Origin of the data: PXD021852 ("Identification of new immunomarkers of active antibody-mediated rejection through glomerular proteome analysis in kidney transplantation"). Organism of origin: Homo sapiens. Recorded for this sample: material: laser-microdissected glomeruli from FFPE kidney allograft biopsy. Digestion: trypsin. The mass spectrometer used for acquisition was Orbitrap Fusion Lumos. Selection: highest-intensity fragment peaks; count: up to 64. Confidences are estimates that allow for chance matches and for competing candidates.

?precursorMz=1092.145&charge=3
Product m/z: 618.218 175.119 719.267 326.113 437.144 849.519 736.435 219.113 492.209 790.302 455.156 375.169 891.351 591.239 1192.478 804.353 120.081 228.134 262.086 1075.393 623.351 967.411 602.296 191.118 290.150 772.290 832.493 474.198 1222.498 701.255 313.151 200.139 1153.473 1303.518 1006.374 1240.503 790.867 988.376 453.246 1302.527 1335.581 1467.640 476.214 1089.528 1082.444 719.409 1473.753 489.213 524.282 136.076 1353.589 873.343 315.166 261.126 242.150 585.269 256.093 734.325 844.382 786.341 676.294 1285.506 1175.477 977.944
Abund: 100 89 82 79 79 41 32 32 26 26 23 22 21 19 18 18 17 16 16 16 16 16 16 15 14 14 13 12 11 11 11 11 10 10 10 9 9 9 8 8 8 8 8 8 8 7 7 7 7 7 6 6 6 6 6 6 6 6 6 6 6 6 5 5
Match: FAASDPSQYDASINLM(+15.99)NLQVSDTATYEC(+47.98)R - 90%
Explained intensity: 82%
Bond coverage: 20 of 28
Protein match: V-set and immunoglobulin domain-containing protein 8 (VSIG8, P0DPA2)
Taxon: Homo sapiens
Neutral mass: 3273.413 Da
Fragment annotation: 618.218 (y4); 175.119 (y1); 719.267 (y5); 326.113 (y2); 437.144 (y3-18); 219.113 (b2); 492.209 (b5); 790.302 (y6); 455.156 (y3); 375.169 (NLM(+15.99) internal); 891.351 (y7); 591.239 (PSQYD internal); 1192.478 (y10); 804.353 (b8); 120.081 (F immonium); 228.134 (IN internal); 262.086 (M(+15.99)N internal); 1075.393 (y9-18); 967.411 (b9); 191.118 (a2); 290.150 (b3); 772.290 (y6-18); 474.198 (b5-18); 1222.498 (b12-18); 701.255 (y5-18); 313.151 (PSQ internal); 200.139 (IN-28 internal); 1153.473 (b11); 1303.518 (y11-17); 1006.374 (y8); 1240.503 (b12); 988.376 (y8-18); 1302.527 (y11-18); 1335.581 (b13-18); 1467.640 (b14); 476.214 (PSQY internal); 1082.444 (b10); 489.213 (NLM(+15.99)N internal); 136.076 (Y immonium); 1353.589 (b13); 873.343 (y7-18); 315.166 (SIN internal); 261.126 (LM(+15.99) internal); 242.150 (LQ internal); 786.341 (b8-18); 676.294 (b7)